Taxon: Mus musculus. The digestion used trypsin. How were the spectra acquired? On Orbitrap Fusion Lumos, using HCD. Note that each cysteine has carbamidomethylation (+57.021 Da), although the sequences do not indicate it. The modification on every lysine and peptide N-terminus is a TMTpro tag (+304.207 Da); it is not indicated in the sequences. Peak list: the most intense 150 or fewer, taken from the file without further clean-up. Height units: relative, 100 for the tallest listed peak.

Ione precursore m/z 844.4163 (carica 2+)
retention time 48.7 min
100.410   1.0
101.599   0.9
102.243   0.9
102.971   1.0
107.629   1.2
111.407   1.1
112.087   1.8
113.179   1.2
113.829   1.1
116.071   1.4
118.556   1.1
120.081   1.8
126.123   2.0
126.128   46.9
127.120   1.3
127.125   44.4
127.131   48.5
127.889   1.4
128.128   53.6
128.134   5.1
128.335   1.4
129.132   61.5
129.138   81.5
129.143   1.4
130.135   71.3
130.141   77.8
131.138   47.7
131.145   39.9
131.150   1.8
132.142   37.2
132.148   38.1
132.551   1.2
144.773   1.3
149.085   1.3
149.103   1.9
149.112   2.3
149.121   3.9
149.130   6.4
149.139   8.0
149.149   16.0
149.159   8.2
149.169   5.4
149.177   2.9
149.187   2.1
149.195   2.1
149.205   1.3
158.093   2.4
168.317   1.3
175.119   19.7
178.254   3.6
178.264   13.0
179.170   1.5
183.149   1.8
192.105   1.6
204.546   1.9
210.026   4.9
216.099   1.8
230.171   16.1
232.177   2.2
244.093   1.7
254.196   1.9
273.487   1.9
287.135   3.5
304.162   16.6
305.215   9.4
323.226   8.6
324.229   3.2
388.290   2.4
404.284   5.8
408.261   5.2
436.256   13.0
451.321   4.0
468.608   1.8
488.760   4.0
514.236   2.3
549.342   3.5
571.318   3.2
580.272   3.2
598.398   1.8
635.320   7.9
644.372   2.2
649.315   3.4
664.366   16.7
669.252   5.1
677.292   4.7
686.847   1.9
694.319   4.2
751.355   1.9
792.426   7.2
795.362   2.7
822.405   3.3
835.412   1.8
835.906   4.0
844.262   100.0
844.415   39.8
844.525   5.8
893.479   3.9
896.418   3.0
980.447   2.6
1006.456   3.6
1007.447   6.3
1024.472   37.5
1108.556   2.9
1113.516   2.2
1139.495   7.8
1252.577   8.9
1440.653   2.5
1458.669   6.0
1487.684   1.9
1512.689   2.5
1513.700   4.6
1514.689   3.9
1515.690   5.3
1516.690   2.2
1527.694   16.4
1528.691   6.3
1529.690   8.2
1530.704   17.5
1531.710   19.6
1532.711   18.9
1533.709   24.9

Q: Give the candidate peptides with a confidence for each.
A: MLDQTTNFEER, probability 99%

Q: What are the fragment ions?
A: y1 at 175.119, y2 at 304.162, y4 at 580.272, y5 at 694.319, y6 at 795.362, y7 at 896.418, y8 at 1024.472, y9 at 1139.495, y10 at 1252.577, b1 at 436.256, b2 at 549.342, b3 at 664.366, b4 at 792.426, b5 at 893.479, b7 at 1108.556, b10 at 1513.700, y1-NH3 at 158.093, y2-NH3 at 287.135, y5-NH3 at 677.292, y8-H2O at 1006.456, y8-NH3 at 1007.447, a1 at 408.261, precursor-H2O^2 at 835.412, precursor-NH3^2 at 835.906, precursor^2 at 844.415, immonium R-NH3 at 112.087, immonium F at 120.081, tag ion at 305.215, reporter ion at 126.123, reporter ion at 126.128, reporter ion at 127.120, reporter ion at 127.125, reporter ion at 127.131, reporter ion at 128.128, reporter ion at 128.134, reporter ion at 129.132, reporter ion at 129.138, reporter ion at 129.143, reporter ion at 130.135, reporter ion at 130.141, reporter ion at 131.138, reporter ion at 131.145, reporter ion at 131.150, reporter ion at 132.142, reporter ion at 132.148

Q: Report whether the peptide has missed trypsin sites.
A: Missed cleavages: none.